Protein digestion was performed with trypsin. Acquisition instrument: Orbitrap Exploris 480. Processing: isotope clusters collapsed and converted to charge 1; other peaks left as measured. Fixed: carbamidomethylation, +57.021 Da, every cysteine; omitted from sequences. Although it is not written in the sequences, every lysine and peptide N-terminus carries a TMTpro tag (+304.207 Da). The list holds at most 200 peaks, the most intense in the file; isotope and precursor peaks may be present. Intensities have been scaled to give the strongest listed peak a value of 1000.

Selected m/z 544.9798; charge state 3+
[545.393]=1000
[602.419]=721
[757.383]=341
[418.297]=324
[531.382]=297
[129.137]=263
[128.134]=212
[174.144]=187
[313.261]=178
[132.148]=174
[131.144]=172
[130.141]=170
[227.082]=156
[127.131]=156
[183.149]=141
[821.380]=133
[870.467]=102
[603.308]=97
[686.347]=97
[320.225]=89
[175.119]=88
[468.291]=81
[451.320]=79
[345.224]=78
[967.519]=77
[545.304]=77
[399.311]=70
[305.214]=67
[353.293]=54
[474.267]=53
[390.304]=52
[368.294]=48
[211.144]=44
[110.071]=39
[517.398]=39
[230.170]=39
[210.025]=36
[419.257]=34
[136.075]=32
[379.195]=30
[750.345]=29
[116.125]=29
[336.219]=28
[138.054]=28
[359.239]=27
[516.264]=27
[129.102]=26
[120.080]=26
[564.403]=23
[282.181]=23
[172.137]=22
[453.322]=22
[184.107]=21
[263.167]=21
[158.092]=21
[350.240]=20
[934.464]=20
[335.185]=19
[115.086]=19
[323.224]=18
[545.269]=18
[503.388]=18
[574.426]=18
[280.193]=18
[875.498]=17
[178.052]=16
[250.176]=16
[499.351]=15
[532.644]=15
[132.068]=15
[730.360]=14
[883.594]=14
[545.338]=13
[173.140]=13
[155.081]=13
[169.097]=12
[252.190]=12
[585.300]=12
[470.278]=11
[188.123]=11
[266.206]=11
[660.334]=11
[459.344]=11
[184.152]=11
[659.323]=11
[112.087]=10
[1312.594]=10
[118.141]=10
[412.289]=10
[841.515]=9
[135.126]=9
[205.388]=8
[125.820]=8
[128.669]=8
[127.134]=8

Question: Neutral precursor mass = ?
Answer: Take the m/z, subtract 1.00728, multiply what remains by 3, and you get 1631.918 Da.

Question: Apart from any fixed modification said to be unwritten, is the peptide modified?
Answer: Yes, list oxidation on M7.

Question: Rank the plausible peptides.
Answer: {"LIAPIAM[Oxidation]EEGLR": "99%"}

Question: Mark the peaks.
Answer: 175.119 is y1 | 345.224 is y3 | 474.267 is y4 | 603.308 is y5 | 750.345 is y6 | 821.380 is y7 | 934.464 is y8 | 516.264 is y9(2+) | 418.297 is b1 | 531.382 is b2 | 602.419 is b3 | 883.594 is b6 | 158.092 is y1-17 | 585.300 is y5-18 | 686.347 is y6-64 | 757.383 is y7-64 | 870.467 is y8-64 | 967.519 is y9-64 | 390.304 is a1 | 503.388 is a2 | 574.426 is a3 | 169.097 is int. AP | 183.149 is int. PI-28 | 211.144 is int. PI | 282.181 is int. IAP | 112.087 is Imm-R-17 | 305.214 is tag ion | 127.131 is reporter ion | 127.134 is reporter ion | 128.134 is reporter ion | 129.137 is reporter ion | 130.141 is reporter ion | 131.144 is reporter ion | 132.148 is reporter ion | 184.152 is int. PI-28 isotope

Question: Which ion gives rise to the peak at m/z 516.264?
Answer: The ion observed at m/z 516.264 is y9(2+). It represents the last 9 residues (PIAMEEGLR), charge 2+.